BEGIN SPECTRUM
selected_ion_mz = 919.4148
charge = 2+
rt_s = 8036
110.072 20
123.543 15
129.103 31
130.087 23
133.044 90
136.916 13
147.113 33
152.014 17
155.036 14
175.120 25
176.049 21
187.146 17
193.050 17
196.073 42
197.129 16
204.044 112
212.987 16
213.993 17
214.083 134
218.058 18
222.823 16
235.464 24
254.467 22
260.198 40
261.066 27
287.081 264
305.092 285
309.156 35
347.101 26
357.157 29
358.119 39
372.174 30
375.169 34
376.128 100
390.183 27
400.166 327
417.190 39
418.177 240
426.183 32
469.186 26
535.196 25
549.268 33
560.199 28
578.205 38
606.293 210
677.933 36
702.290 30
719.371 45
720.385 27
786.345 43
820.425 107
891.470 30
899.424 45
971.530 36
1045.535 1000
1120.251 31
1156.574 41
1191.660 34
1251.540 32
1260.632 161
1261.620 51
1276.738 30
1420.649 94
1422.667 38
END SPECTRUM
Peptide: [+43.0058]-C[+57.0215]TLC[+57.0215]SQPGATIGC[+57.0215]EIK - 0.99
Theoretical neutral mass: 1836.8168 Da | Share of listed intensity explained: 77% | Protein match: PHD finger protein 6 (PHF6, Q8IWS0) | Location: 280-295 | Taxon: Homo sapiens | Order not fixed by the main ion series: S5-Q6, P7-G8, C13-E14
Peaks accounted for:
  147.11 y1
  260.20 y2
  549.27 y4
  606.29 y5
  719.37 y6
  820.43 y7
  891.47 y8
  1045.54 y10
  1260.63 y12
  1420.65 y13
  204.04 b1
  305.09 b2
  418.18 b3
  578.21 b4
  129.10 y1-H2O
  130.09 y1-NH3
  1156.57 y11-NH3
  287.08 b2-H2O
  400.17 b3-H2O
  560.20 b4-H2O
  176.05 a1
  390.18 a3
  218.06 int. GC[+57.0215]
  347.10 int. GC[+57.0215]E
  357.16 int. TLC[+57.0215]-H2O
  358.12 int. C[+57.0215]SQ-H2O
  375.17 int. TLC[+57.0215]
  376.13 int. C[+57.0215]SQ
  133.04 Imm-C(cam)

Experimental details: The material is from Homo sapiens. Conditions of this sample: strain: HEK293T; material: cells; method: Q Exactive, data-dependent MS/MS. Cleavage enzyme: trypsin. Fragmentation was carried out by HCD.